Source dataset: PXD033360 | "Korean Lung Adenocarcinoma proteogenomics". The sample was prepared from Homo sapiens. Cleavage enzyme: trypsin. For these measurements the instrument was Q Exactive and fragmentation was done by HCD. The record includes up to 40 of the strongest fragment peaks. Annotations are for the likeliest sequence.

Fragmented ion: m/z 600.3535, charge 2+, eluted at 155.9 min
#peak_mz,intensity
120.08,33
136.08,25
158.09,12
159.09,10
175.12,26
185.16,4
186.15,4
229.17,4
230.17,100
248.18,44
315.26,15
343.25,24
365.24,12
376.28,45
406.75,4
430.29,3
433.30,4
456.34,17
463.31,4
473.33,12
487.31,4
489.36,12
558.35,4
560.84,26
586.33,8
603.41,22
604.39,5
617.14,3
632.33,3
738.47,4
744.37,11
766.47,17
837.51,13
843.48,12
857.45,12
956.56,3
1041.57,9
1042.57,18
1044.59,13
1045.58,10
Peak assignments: 175.12 y_1, 744.37 y_6, 857.45 y_7, 343.25 b_1, 456.34 b_2, 603.41 b_3, 766.47 b_4, 837.51 b_5, 158.09 y_1-NH3, 315.26 a_1, 738.47 a_4, 120.08 F immonium, 136.08 Y immonium, 230.17 cleaved tag
First choice: [+229.1629]-LLFYATSR
Conf.: 0.99
Modified residues: a TMT 6/10/11-plex tag on the N-terminus | Chemical formula: C54[13C]4H91N12[15N]O14 | Precursor error: +1.0 ppm | Explained intensity: 54% | Bonds covered: 6 of 7 | Protein match: Zinc finger CCCH-type antiviral protein 1 (ZC3HAV1, Q7Z2W4) | Residues whose order the peaks leave open: T6-S7